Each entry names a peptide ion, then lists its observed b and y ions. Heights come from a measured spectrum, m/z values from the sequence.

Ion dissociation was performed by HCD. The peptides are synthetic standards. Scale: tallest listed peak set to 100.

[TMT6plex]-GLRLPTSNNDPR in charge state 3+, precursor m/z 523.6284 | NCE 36
	175.119 (20) [y1]
	272.172 (94) [y2]
	278.692 (5) [b3^2+]
	400.276 (1) [b2]
	534.822 (3) [b8^2+]
	591.843 (7) [b9^2+]
	641.847 (1) [y11^2+]
	649.357 (100) [b10^2+]
	900.417 (2) [y8]

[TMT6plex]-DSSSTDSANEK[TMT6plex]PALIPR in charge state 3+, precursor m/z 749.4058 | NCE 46
	175.119 (82) [y1]
	272.172 (100) [y2]
	345.197 (84) [b1]
	385.256 (17) [y3]
	432.229 (36) [b2]
	498.340 (11) [y4]
	519.261 (36) [b3]
	569.377 (8) [y5]
	576.869 (2) [y8^2+]
	606.293 (30) [b4]
	633.890 (2) [y9^2+]
	666.430 (48) [y6]
	707.341 (13) [b5]
	712.925 (2) [y11^2+]
	770.438 (2) [y12^2+]
	790.894 (11) [b11^2+]
	822.368 (68) [b6]
	839.420 (5) [b12^2+]
	874.939 (3) [b13^2+]
	909.400 (18) [b7]
	980.437 (11) [b8]
	1023.688 (4) [y7]
	1094.480 (12) [b9]
	1152.730 (1) [y8]
	1223.522 (11) [b10]
	1266.773 (3) [y9]
	1337.810 (1) [y10]

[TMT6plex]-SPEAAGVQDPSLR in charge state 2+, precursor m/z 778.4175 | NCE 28
	175.119 (4) [y1]
	317.202 (17) [b1]
	472.288 (100) [y4]
	543.298 (4) [b3]
	614.335 (3) [b4]
	685.372 (3) [b5]
	742.393 (3) [b6]
	841.462 (3) [b7]
	871.463 (1) [y8]
	1013.537 (3) [y10]
	1084.547 (37) [b9]
	1239.633 (6) [y12]

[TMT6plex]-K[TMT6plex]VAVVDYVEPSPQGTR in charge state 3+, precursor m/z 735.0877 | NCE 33
	175.119 (4) [y1]
	279.653 (4) [y5^2+]
	294.218 (4) [b1^2+]
	333.188 (3) [y3]
	343.752 (7) [b2^2+]
	371.696 (4) [y7^2+]
	379.270 (28) [b3^2+]
	428.805 (28) [b4^2+]
	478.339 (15) [b5^2+]
	535.852 (100) [b6^2+]
	558.299 (8) [y5]
	587.428 (2) [b1]
	617.384 (41) [b7^2+]
	645.331 (5) [y6]
	666.918 (21) [b8^2+]
	686.497 (2) [b2]
	731.440 (25) [b9^2+]
	742.384 (58) [y7]
	757.534 (3) [b3]
	823.482 (2) [b11^2+]
	856.602 (3) [b4]
	871.427 (20) [y8]
	955.670 (2) [b5]
	970.495 (11) [y9]
	1070.697 (7) [b6]
	1133.559 (12) [y10]
	1233.761 (4) [b7]
	1248.585 (9) [y11]
	1347.654 (5) [y12]
	1446.722 (2) [y13]
	1461.872 (2) [b9]

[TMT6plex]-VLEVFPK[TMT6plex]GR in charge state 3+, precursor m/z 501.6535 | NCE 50
	175.119 (35) [y1]
	232.140 (13) [y2]
	329.239 (69) [b1]
	343.729 (4) [y4^2+]
	417.263 (3) [y5^2+]
	442.323 (56) [b2]
	466.798 (2) [y6^2+]
	571.365 (100) [b3]
	589.398 (1) [y3]
	670.434 (22) [b4]
	686.451 (14) [y4]
	817.502 (5) [b5]
	833.519 (7) [y5]
	932.588 (5) [y6]
	1061.630 (4) [y7]
	1174.715 (5) [y8]

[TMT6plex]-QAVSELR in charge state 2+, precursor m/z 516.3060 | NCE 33
	175.119 (49) [y1]
	288.203 (100) [y2]
	358.229 (17) [b1]
	429.266 (14) [b2]
	504.278 (4) [y4]
	528.334 (17) [b3]
	615.366 (12) [b4]
	674.383 (13) [y6]
	744.409 (71) [b5]
	857.493 (15) [b6]

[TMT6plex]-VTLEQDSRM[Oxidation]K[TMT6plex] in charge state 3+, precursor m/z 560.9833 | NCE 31
	329.239 (6) [b1]
	376.276 (7) [y1]
	383.726 (100) [y4^2+]
	430.286 (3) [b2]
	505.269 (8) [y6^2+]
	523.311 (4) [y2]
	543.370 (6) [b3]
	579.819 (4) [b8^2+]
	626.332 (1) [y8^2+]
	653.337 (1) [b9^2+]
	672.413 (15) [b4]
	676.856 (7) [y9^2+]
	800.472 (4) [b5]
	915.498 (77) [b6]
	1002.531 (1) [b7]

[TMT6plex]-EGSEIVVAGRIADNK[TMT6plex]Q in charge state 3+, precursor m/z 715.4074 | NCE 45
	147.076 (8) [y1]
	359.213 (26) [b1]
	367.206 (9) [y4^2+]
	416.234 (11) [b2]
	503.266 (18) [b3]
	504.334 (11) [y2]
	601.346 (9) [y9^2+]
	614.348 (4) [b10^2+]
	618.377 (35) [y3]
	632.309 (100) [b4]
	700.415 (4) [y11^2+]
	733.404 (10) [y4]
	745.393 (78) [b5]
	756.957 (3) [y12^2+]
	763.922 (14) [b13^2+]
	804.441 (15) [y5]
	844.461 (47) [b6]
	893.505 (3) [y15^2+]
	917.525 (8) [y6]
	943.530 (14) [b7]
	1014.567 (5) [b8]
	1071.588 (5) [b9]
	1201.685 (3) [y9]
	1300.753 (4) [y10]
	1399.822 (3) [y11]

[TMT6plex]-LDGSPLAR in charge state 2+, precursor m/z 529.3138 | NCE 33
	175.119 (87) [y1]
	246.156 (4) [y2]
	343.254 (23) [b1]
	456.293 (9) [y4]
	458.281 (75) [b2]
	515.303 (9) [b3]
	543.325 (4) [y5]
	600.346 (100) [y6]
	602.335 (63) [b4]
	715.373 (35) [y7]
	812.472 (54) [b6]
	883.509 (43) [b7]

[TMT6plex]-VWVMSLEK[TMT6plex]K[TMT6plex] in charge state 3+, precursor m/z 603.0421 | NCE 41
	329.239 (100) [b1]
	367.270 (21) [y2^2+]
	376.276 (40) [y1]
	431.792 (7) [y3^2+]
	488.334 (9) [y4^2+]
	515.318 (62) [b2]
	531.850 (20) [y5^2+]
	614.386 (42) [b3]
	646.904 (30) [y7^2+]
	716.425 (5) [b8^2+]
	733.534 (15) [y2]
	739.944 (57) [y8^2+]
	745.427 (24) [b4]
	832.459 (21) [b5]
	862.576 (14) [y3]
	945.543 (7) [b6]
	975.660 (8) [y4]
	1062.692 (24) [y5]
	1074.586 (14) [b7]
	1193.733 (27) [y6]
	1292.801 (12) [y7]
	1478.880 (5) [y8]

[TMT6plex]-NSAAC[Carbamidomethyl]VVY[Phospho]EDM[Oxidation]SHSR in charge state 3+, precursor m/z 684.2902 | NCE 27
	175.119 (23) [y1]
	262.151 (24) [y2]
	317.142 (17) [y5^2+]
	374.656 (10) [y6^2+]
	399.210 (12) [y3]
	439.177 (15) [y7^2+]
	486.242 (24) [y4]
	502.282 (12) [b3]
	560.692 (33) [y8^2+]
	573.319 (61) [b4]
	610.226 (76) [y9^2+]
	659.760 (16) [y10^2+]
	733.350 (80) [b5]
	748.304 (26) [y6]
	832.418 (100) [b6]
	877.347 (30) [y7]
	931.487 (38) [b7]
	1120.376 (96) [y8]
	1174.516 (10) [b8]
	1219.445 (33) [y9]
	1318.513 (10) [y10]

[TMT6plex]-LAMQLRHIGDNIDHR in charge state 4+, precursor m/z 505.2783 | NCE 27
	156.593 (7) [y2^2+]
	175.119 (16) [y1]
	214.106 (5) [y3^2+]
	270.648 (9) [y4^2+]
	312.178 (100) [y2]
	327.670 (14) [y5^2+]
	343.254 (4) [b1]
	360.550 (5) [b7^3+]
	385.183 (4) [y6^2+]
	398.244 (4) [b8^3+]
	413.694 (5) [y7^2+]
	414.291 (7) [b2]
	417.252 (11) [b9^3+]
	427.205 (57) [y3]
	455.594 (50) [b10^3+]
	470.236 (14) [y8^2+]
	471.791 (12) [b6^2+]
	493.608 (80) [b11^3+]
	531.303 (16) [b12^3+]
	535.607 (2) [y13^3+]
	540.321 (70) [b7^2+]
	545.332 (4) [b3]
	559.286 (4) [y14^3+]
	569.645 (62) [b13^3+]
	596.863 (11) [b8^2+]
	615.331 (7) [b14^3+]
	616.816 (4) [y10^2+]
	625.374 (5) [b9^2+]
	654.332 (12) [y5]
	673.358 (4) [y11^2+]
	682.887 (32) [b10^2+]
	737.387 (2) [y12^2+]
	739.909 (55) [b11^2+]
	769.359 (4) [y6]
	796.451 (2) [b12^2+]
	826.380 (5) [y7]
	853.964 (5) [b13^2+]